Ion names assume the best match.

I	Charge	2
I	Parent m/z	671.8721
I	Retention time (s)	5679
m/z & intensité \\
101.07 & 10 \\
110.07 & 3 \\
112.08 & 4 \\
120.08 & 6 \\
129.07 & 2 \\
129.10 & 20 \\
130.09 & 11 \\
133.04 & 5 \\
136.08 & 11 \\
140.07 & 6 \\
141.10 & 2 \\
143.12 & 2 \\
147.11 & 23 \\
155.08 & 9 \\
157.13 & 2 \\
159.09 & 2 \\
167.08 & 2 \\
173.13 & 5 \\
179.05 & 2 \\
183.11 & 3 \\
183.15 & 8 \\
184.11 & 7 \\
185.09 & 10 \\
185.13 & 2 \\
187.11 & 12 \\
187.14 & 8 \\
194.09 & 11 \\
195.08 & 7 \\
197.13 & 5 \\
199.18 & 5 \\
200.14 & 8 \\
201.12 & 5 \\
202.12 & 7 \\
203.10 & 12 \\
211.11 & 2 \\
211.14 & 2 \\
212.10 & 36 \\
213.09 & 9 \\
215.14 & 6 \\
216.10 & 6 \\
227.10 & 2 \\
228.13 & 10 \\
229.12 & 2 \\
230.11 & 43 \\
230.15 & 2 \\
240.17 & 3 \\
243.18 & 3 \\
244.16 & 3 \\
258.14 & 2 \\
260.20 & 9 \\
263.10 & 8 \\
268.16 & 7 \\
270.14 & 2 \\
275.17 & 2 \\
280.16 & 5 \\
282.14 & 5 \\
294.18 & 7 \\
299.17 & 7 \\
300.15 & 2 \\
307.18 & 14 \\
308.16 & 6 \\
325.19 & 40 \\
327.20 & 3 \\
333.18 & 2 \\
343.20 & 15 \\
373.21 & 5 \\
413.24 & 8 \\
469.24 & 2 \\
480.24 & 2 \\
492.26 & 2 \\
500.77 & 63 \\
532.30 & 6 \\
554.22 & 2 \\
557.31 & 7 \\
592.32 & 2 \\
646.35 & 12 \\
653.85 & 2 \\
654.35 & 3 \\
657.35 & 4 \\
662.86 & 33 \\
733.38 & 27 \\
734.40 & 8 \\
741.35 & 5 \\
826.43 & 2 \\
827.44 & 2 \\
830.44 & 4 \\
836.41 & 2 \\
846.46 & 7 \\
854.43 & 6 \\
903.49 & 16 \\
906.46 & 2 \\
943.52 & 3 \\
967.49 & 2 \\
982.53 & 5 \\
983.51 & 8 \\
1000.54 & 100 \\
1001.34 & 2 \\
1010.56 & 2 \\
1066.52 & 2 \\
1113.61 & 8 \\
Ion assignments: y1 +K (147.11), y2 +I (260.20), y5 +GSQ (532.30), y6 +N (646.35), y7 +S (733.38), y8 +L (846.46), y9 +G (903.49), y10 +P (1000.54), y10^2 (500.77), y11 +L (1113.61), y11^2 (557.31), b2 +QT (230.11), b3 +L (343.20), y1-H2O (129.10), y1-NH3 (130.09), y10-H2O (982.53), y10-NH3 (983.51), y10-NH3^2 (492.26), b2-H2O (212.10), b2-NH3 (213.09), b3-H2O (325.19), b5-NH3 (480.24), b11-NH3 (1066.52), a1 (101.07), a2 (202.12), parent-H2O^2 (662.86), internal PG (155.08), internal LS-CO (173.13), internal LS-H2O (183.11), internal LP-CO (183.15), internal TL-CO (187.14), internal TL-H2O (197.13), internal LS (201.12), internal LP (211.14), internal TL (215.14), internal SQ (216.10), internal GLS (258.14), internal LPG (268.16), internal PGLSN (469.24)
Proposed sequence: QTLPGLSNGSQIK
How sure: probable, 90%
Runners-up: nothing close
Mods: none; Chemical formula: C57H99N17O20; Error: +3.3 ppm; Share of listed intensity explained: 67%; Bond coverage: 9 of 12; Measured neutral mass: 1341.730 Da; Residues whose order the peaks leave open: Q1-T2, G9-Q11

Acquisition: Biological source: Homo sapiens. Experimental condition: material: colorectal tissue, microdissected cells (FFPE); clinical group: normal mucosa. Protease used: trypsin. Which fragmentation method? HCD.